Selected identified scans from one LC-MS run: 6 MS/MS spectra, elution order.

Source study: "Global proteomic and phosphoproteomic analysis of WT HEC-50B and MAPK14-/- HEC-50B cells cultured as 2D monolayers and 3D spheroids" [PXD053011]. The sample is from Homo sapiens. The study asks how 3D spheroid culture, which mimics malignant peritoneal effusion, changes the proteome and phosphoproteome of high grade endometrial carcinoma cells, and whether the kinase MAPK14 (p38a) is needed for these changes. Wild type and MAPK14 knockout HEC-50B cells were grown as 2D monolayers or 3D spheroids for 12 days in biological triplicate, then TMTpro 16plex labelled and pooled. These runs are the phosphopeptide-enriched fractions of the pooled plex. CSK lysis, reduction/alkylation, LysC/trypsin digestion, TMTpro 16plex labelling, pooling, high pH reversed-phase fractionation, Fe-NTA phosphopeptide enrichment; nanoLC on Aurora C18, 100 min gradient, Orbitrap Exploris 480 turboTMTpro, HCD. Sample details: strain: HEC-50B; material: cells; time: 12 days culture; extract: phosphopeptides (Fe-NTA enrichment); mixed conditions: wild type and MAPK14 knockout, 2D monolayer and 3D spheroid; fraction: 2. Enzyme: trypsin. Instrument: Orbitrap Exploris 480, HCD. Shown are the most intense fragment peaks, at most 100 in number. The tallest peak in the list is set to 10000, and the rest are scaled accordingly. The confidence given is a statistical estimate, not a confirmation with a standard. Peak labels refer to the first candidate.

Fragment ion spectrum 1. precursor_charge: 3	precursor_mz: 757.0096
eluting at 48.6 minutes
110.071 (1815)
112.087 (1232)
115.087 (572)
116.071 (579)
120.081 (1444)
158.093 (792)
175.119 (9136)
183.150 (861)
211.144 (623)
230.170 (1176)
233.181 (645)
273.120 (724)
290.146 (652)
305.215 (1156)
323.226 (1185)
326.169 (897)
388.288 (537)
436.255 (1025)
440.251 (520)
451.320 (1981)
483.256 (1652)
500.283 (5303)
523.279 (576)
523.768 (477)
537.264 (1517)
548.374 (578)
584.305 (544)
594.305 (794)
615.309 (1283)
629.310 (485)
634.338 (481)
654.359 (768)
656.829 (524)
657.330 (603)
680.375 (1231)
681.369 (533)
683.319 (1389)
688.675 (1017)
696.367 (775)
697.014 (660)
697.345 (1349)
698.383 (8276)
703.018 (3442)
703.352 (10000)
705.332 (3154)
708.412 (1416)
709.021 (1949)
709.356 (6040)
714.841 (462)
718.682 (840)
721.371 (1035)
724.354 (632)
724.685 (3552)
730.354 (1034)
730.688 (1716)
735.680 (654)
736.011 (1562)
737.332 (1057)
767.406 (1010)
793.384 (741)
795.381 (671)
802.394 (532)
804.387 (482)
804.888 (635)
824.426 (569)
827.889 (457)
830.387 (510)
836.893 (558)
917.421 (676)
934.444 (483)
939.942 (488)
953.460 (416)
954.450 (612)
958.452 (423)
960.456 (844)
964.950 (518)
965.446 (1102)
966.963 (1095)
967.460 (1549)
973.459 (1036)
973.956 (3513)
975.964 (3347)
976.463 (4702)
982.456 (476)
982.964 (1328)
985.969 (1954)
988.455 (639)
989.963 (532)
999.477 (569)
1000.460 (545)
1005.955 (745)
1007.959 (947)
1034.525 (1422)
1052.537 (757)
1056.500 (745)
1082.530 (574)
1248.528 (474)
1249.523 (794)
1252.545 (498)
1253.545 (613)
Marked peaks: y1 +R 175.119; y2 +D 290.146; y4 +PL 500.283; y6 +PT 698.383; b1 +(tmtpro)-M 436.255; b3 +SC(cam) 683.319; b4 +F 830.387; b5 +S 917.421; b6++ +R 537.264; b8++ +PS 629.310; y1-NH3 158.093; y2-NH3 273.120; y4-NH3 483.256; y5-NH3 584.305; y6-H2O 680.375; y7-H3PO4 767.406; b6-NH3 1056.500; b10-H3PO4++ 737.332; a4 802.394; precursor-H3PO4+++ 724.354; precursor-CH4SO+++ 735.680; int PLD 326.169; imm. R-NH3 112.087; imm. F 120.081; cleaved tag 305.215; precursor-CH4SO+++ iso1 736.011
ID: (tmtpro)-MSC(cam)FSRPSM(ox)S(ph)PTPLDR
Estimated probability: 98%
Alternatives: -

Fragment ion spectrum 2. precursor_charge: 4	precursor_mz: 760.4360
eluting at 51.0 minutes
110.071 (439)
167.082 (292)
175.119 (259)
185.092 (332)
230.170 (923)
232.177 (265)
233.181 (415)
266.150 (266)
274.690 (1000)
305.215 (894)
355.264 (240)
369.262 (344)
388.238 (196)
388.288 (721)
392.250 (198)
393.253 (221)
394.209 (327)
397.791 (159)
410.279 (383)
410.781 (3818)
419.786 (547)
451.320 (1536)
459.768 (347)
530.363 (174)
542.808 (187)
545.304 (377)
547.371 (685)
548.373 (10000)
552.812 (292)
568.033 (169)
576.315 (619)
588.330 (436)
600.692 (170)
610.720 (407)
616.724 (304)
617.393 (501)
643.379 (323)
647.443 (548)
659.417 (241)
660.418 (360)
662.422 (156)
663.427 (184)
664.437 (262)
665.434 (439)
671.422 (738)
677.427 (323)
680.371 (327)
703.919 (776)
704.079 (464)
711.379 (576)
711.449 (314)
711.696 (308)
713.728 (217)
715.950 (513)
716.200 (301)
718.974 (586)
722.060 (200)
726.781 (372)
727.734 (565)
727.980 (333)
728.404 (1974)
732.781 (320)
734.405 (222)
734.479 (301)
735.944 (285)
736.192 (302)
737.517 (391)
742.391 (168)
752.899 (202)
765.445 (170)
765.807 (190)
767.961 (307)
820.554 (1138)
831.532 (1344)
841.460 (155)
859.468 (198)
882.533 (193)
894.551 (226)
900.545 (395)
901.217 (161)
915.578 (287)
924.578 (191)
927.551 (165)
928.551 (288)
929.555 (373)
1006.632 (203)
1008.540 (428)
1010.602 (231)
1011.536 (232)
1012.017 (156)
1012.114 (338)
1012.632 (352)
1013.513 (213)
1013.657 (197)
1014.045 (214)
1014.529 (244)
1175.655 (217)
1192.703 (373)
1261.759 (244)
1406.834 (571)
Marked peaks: y1 +K(tmtpro) 451.320; y2 +P 548.373; y2++ 274.690; y3 +V 647.443; y4 +S 734.479; y5 +P 831.532; y11++ 752.899; b1 +(tmtpro)-K(tmtpro) 737.517; b1++ 369.262; b2++ +T(ph) 459.768; b5++ +PSK(tmtpro) 767.961; b8++ +PPA 900.545; b8+++ 600.692; b9+++ +Q 643.379; y2-H2O 530.363; y11-H3PO4 1406.834; y11-H3PO4++ 703.919; b2-H3PO4 820.554; b2-H3PO4++ 410.781; b4-H2O++ 542.808; b5-H3PO4++ 718.974; b9-H3PO4++ 915.578; b10-H2O++ 1012.114; precursor-H3PO4++++ 735.944; int PS-H2O 167.082; int PS 185.092; int PPA 266.150; int PPAQ 394.209; int PSK(tmtpro) 617.393; int PSK(tmtpro)PPA 882.533; cleaved tag 305.215; precursor-H3PO4++++ iso1 736.192
ID: (tmtpro)-K(tmtpro)T(ph)PSK(tmtpro)PPAQLS(ph)PSVPK(tmtpro)
Estimated probability: 99%
Alternatives: -

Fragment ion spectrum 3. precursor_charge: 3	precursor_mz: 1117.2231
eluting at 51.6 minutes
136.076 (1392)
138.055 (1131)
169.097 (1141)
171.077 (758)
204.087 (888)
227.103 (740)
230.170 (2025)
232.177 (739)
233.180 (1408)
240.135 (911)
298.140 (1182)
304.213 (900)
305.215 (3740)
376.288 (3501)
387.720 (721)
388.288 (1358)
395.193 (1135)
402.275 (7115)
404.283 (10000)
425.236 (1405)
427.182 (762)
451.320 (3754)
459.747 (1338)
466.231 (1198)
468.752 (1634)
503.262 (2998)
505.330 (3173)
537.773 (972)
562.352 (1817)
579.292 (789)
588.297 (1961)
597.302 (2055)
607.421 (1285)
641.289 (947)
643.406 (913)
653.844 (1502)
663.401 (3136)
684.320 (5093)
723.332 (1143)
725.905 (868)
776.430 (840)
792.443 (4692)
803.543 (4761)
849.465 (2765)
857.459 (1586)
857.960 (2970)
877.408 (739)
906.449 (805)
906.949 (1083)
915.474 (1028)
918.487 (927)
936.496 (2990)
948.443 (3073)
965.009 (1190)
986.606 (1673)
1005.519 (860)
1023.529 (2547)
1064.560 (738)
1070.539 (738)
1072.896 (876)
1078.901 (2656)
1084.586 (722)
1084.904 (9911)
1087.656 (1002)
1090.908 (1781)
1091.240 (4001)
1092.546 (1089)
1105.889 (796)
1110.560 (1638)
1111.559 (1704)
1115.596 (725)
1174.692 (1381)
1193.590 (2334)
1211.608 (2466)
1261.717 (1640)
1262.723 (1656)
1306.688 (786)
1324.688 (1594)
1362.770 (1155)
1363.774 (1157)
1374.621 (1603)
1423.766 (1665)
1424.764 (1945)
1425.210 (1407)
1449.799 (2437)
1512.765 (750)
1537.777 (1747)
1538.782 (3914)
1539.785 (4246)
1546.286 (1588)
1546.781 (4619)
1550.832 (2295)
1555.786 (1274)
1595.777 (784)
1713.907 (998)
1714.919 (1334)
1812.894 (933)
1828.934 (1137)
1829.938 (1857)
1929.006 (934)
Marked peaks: y1 +K(tmtpro) 451.320; y2 +R 607.421; y2++ 304.213; y4 +PV 803.543; y4++ 402.275; y7 +GGS(ph) 1084.586; y14++ 906.449; b1 +(tmtpro)-V 404.283; b2 +T 505.330; b3 +G 562.352; b4 +T 663.401; b5 +E 792.443; b6 +G 849.465; b7 +S 936.496; b8 +S 1023.529; b9 +S 1110.560; b10 +T 1211.608; b11 +L 1324.688; b12 +V 1423.766; b13 +D 1538.782; y7-H3PO4 986.606; y8-H3PO4 1087.656; y9-H3PO4 1174.692; y10-H3PO4 1261.717; y11-H3PO4 1362.770; y12-H3PO4 1449.799; y14-H3PO4 1713.907; y14-H3PO4++ 857.459; y15-H3PO4 1828.934; b7-H2O 918.487; b8-H2O 1005.519; b9-H2O 1092.546; b10-H2O 1193.590; b11-H2O 1306.688; a1 376.288; precursor-NH3+++ 1111.559; imm. Y 136.076; cleaved tag 305.215; y14-H3PO4++ iso1 857.960; y14++ iso1 906.949; y10-H3PO4 iso1 1262.723; y11-H3PO4 iso1 1363.774; b12 iso1 1424.764; b13 iso1 1539.785; y14-H3PO4 iso1 1714.919; y15-H3PO4 iso1 1829.938
ID: (tmtpro)-VTGTEGSSSTLVDYTSTSSTGGS(ph)PVRK(tmtpro)
Estimated probability: 99%
Alternatives: -

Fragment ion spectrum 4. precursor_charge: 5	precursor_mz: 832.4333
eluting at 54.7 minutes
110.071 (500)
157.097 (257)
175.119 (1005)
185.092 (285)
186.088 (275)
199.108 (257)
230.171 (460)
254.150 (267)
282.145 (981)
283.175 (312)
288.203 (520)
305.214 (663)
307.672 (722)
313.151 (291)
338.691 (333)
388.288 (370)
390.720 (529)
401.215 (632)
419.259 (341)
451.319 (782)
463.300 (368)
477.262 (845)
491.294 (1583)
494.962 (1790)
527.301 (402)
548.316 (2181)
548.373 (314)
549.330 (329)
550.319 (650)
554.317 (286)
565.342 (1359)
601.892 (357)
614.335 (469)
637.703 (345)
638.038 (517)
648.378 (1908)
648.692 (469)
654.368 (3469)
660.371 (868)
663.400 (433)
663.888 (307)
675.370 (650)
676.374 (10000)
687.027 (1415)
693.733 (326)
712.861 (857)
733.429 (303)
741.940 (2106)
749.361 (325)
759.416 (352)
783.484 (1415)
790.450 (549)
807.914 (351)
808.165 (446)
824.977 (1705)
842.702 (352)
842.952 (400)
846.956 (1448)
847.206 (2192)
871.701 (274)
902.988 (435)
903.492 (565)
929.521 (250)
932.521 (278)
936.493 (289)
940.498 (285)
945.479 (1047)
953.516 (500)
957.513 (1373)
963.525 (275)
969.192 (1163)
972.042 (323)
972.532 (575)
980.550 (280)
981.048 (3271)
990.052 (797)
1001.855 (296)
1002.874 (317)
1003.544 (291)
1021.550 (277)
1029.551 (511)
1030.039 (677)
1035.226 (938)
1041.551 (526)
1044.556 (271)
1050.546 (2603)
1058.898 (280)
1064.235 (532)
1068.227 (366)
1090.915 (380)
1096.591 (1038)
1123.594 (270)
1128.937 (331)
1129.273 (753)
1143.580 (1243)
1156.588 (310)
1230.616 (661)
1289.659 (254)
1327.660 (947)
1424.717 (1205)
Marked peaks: y1 +R 175.119; y3 +PE 401.215; y5 +GR 614.335; y5++ 307.672; y8 +PLE 953.516; y8++ 477.262; y10++ +PK(tmtpro) 741.940; y10+++ 494.962; y15++ 1030.039; y15+++ 687.027; y24+++ 1001.855; b1 +(tmtpro)-W 491.294; b2 +G 548.316; b3 +Q 676.374; b6 +PPS 957.513; b17++ 1050.546; y10-NH3++ 733.429; y12-H3PO4++ 824.977; y14-H3PO4++ 932.521; y15-H3PO4++ 981.048; b22-H3PO4++ 1289.659; a1 463.300; a3 648.378; a6 929.521; int PS-CO 157.097; int PS 185.092; int GQ 186.088; int PT 199.108; int PPS 282.145; int PNT 313.151; cleaved tag 305.214
ID: (tmtpro)-WGQPPSPTPVPRPPDADPNTPS(ph)PK(tmtpro)PLEGRPER
Estimated probability: 85%
Alternatives: -

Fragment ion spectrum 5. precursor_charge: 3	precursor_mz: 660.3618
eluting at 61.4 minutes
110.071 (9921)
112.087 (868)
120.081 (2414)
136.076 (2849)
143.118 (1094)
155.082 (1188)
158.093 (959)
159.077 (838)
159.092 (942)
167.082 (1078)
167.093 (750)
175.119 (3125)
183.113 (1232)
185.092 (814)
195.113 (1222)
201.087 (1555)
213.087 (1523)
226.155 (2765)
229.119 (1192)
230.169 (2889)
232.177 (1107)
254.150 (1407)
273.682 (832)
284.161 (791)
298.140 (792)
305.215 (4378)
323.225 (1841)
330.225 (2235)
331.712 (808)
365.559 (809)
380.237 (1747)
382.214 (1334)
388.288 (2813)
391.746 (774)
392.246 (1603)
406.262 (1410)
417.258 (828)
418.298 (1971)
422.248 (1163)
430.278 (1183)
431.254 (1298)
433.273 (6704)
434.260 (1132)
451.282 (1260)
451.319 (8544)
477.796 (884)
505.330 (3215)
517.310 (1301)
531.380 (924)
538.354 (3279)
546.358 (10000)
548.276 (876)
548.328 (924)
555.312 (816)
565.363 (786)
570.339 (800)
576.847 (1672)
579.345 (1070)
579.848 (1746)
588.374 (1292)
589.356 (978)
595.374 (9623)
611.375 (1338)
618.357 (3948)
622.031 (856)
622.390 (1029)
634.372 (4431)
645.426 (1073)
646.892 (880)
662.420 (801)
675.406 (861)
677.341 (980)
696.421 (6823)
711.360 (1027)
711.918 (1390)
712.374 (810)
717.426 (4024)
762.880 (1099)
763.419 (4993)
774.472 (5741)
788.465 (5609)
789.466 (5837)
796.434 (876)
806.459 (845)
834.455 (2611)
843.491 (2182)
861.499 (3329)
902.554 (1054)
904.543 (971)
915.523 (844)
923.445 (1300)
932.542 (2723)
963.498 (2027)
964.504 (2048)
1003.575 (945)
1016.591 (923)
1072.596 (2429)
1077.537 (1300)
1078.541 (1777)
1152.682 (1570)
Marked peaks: y1 +K(tmtpro) 451.319; y2 +S 538.354; y3 +G 595.374; y4 +T 696.421; b1 +(tmtpro)-Q 433.273; b2 +I 546.358; b4 +LD 774.472; b5 +S 861.499; b6 +A 932.542; b7 +A 1003.575; b5-H2O 843.491; b8-H3PO4 1072.596; a6 904.543; cleaved tag 305.215
ID: (tmtpro)-QILDSAAS(ph)LTGSK(tmtpro)
Estimated probability: 99%
Alternatives: -
Probably mixed in: (tmtpro)-TVEEAENIAVTSGVVR [z=3] - y1 175.119; y4 430.278; b2 505.330; y5 517.310; y6 618.357; b3 634.372; y7 717.426; b4 763.419; y8 788.465; b5 834.455; b6 963.498; b7 1077.537

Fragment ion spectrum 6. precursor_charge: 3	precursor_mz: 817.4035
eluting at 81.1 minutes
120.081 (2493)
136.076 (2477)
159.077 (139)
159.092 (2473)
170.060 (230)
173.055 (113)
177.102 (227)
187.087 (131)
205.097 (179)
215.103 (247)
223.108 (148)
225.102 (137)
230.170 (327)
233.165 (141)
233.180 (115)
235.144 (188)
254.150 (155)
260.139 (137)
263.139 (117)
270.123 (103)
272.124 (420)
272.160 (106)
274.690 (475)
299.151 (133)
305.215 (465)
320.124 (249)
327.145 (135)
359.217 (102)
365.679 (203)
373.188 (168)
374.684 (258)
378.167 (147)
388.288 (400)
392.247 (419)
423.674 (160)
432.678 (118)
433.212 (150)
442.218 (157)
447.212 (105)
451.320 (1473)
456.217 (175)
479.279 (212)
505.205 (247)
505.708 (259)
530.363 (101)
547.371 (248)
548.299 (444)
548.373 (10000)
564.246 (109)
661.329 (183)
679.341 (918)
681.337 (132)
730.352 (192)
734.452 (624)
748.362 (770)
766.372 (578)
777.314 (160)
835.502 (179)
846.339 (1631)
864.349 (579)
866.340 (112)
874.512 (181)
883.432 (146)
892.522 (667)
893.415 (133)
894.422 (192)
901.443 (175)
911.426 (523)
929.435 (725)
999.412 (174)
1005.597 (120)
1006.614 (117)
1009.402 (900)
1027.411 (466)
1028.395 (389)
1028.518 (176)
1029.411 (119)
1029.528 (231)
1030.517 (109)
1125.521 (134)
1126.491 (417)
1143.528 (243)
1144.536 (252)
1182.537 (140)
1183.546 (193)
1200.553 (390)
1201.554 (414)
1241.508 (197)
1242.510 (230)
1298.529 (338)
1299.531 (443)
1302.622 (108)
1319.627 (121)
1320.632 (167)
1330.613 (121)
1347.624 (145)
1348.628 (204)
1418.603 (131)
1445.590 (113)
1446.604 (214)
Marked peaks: y1 +K(tmtpro) 451.320; y2 +P 548.373; y2++ 274.690; y3 +W 734.452; y4 +T 835.502; y5 +G 892.522; y6 +I 1005.597; b1 +(tmtpro)-S 392.247; b2 +S 479.279; b4 +S(ph)M 777.314; b5 +S 864.349; b6 +Y 1027.411; b7 +V 1126.491; b8 +D 1241.508; b9 +G 1298.529; b10 +F 1445.590; y2-H2O 530.363; y3-NH3++ 359.217; y5-H2O 874.512; b3-H3PO4 548.299; b4-H3PO4 679.341; b5-H3PO4 766.372; b5-H2O 846.339; b6-H3PO4 929.435; b6-H2O 1009.402; b8-H3PO4 1143.528; b9-H3PO4 1200.553; b10-H3PO4 1347.624; a6 999.412; int GT 159.077; int DG 173.055; int GF-CO 177.102; int GF 205.097; int VD 215.103; int YV-CO 235.144; int IGT-H2O 254.150; int YV 263.139; int VDG 272.124; int IGT 272.160; int DGF 320.124; int YVD 378.167; int DGFI 433.212; imm. F 120.081; imm. Y 136.076; imm. W 159.092; cleaved tag 305.215; b8-H3PO4 iso1 1144.536; b9-H3PO4 iso1 1201.554; b8 iso1 1242.510; b9 iso1 1299.531; b10-H3PO4 iso1 1348.628
ID: (tmtpro)-SSS(ph)MSYVDGFIGTWPK(tmtpro)
Estimated probability: 95%
Alternatives: -